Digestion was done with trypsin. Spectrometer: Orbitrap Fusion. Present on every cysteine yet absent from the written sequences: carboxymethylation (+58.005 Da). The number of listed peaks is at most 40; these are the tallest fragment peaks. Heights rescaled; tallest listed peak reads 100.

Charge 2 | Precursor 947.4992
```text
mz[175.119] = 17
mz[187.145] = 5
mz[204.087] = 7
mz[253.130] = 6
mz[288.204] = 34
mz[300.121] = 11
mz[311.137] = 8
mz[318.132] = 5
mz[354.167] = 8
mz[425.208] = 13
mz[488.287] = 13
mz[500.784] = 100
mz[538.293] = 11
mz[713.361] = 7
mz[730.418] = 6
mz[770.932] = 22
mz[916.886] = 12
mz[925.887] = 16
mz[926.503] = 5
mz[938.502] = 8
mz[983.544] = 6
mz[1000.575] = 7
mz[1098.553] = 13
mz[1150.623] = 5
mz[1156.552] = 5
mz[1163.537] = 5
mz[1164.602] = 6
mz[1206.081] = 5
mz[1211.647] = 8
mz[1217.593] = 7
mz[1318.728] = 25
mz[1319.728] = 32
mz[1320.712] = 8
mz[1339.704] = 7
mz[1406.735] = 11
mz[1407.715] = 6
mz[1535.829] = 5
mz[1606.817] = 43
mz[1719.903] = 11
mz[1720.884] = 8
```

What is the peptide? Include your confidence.
[Gln->pyro-Glu]-QLEALQLDGGRLEAELR
Assignment confidence: 90%

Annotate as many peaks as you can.
mz,ion
175.12,y(1)
288.20,y(2)
488.29,y(4)
730.42,y(6)
1000.58,y(9)
500.78,y(9)²⁺
770.93,y(14)²⁺
354.17,b(3)
425.21,b(4)
538.29,b(5)
1164.60,b(11)
1406.74,b(13)
1606.82,b(15)
1719.90,b(16)
926.50,y(8)-NH3
983.54,y(9)-NH3
1098.55,y(10)-NH3
1211.65,y(11)-NH3
1339.70,y(12)-NH3
938.50,prec-H2O²⁺

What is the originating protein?
Keratin, type II cytoskeletal 7 (A0A8D0WWS4), residues 154 to 170 (not unique: other genes encoding it, 5).